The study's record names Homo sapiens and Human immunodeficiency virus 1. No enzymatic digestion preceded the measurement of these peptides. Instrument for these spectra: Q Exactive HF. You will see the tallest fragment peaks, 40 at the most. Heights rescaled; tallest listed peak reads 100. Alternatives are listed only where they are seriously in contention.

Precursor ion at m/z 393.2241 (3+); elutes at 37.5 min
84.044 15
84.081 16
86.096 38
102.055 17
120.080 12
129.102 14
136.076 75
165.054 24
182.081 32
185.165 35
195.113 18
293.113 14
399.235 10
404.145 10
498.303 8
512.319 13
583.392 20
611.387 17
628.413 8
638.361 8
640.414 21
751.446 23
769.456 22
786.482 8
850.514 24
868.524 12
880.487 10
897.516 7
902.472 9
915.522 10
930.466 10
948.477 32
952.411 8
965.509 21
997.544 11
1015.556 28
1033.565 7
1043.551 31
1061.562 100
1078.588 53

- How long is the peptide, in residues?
  9 residues long.

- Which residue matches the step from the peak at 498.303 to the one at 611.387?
  The gap equals 113.084 and corresponds to leucine or isoleucine (L/I), which has a residue mass of 113.084.

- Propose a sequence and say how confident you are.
  * VIRELKEQY [confident]

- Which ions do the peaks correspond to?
  y8-17 at 1061.562, imm. Y at 136.076, y8 at 1078.588, imm. L/I at 86.096, a2 at 185.165, y7-17 at 948.477, y1 at 182.081, b7-18 at 850.514, y7 at 965.509, a5 at 583.392, b5 at 611.387, imm. E at 102.055, imm. K-17 at 84.081, imm. E-18 at 84.044, y2-17 at 293.113, int IREL at 512.319, b7 at 868.524, int IRE at 399.235, b4 at 498.303

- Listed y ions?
  y1, y7 and y8.

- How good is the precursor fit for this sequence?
  Compared with the calculated m/z (393.2240), the error amounts to +0.2 ppm.

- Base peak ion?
  The peak at m/z 1061.562 belongs to y8-17, i.e. the last 8 residues (IRELKEQY), charge 1+ after loss of ammonia.